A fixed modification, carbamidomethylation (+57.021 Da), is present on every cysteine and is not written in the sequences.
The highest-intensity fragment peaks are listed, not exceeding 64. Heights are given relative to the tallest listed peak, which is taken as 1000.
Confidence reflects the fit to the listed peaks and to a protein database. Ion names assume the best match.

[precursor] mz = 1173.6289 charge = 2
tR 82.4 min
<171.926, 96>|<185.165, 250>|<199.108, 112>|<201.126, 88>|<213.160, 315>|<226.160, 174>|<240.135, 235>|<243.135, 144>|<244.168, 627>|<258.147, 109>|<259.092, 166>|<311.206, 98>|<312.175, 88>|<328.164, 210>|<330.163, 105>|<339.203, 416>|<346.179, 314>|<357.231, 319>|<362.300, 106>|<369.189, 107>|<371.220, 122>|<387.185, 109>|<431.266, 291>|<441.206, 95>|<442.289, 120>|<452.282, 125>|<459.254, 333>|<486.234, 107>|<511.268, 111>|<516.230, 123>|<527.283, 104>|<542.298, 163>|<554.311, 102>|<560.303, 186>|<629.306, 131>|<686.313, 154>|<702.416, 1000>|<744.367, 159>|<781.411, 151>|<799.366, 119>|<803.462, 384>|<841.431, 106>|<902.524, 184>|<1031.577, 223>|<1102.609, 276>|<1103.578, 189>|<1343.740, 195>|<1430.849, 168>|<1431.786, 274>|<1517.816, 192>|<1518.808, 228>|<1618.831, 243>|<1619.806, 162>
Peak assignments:
  702.416 y6+
  244.168 y2+
  339.203 b4-H2O+
  803.462 y7+
  213.160 b2+
  1102.609 y10+
  185.165 a2+
  1518.808 y15+ iso1
  1031.577 y9+
  1343.740 y13+
  1517.816 y15+
  902.524 y8+
  452.282 b5-H2O+
  387.185 GSIE internal
  330.163 SIE internal
Proposed sequence: LVGSIEETSSGIAAEVTPTFLPK
Estimated confidence: strong
Mods: none | Chemical formula: C105H172N24O36 | Calculated mass: 2345.2366 Da | Share of listed intensity explained: 43% | Cleavages seen: 9 of 22 | Protein: Homoserine dehydrogenase (hom, A0A0H2UQH0) | Species: Streptococcus pneumoniae | Precursor neutral mass: 2345.243 Da

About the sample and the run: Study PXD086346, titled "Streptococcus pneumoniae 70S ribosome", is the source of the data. Species sampled: Streptococcus pneumoniae TIGR4. Sample details: strain: TIGR4; material: purified 70S ribosome; extract: in-gel trypsin digest, three gel slices. Digestion: trypsin. Recorded on Q Exactive HF.